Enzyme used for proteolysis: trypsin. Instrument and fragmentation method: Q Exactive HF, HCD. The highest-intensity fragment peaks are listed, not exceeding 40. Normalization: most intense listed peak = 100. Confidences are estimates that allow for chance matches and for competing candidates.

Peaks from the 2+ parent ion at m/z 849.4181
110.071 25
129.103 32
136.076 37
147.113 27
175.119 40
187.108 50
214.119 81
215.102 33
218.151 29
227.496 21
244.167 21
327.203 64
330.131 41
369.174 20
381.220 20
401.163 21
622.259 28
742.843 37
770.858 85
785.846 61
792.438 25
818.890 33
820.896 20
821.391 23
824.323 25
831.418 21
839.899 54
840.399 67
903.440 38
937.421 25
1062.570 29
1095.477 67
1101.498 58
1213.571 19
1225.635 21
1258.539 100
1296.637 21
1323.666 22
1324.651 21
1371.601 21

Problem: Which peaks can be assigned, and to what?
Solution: y(1) +R (175.119), y(5) (622.259), y(7) +SD (824.323), y(10) +GTI (1095.477), y(11) +Y (1258.539), b(2) +VN (214.119), b(3) +L (327.203), p-H2O++ (840.399), imm. Y (136.076)

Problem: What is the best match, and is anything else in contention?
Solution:
1. VNLIYGTISDGC(+57.02)TER	99%

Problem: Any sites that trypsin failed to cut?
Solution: None.

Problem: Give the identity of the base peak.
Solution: m/z 1258.539: y(11), the last 11 residues (YGTISDGCTER), charge 1+.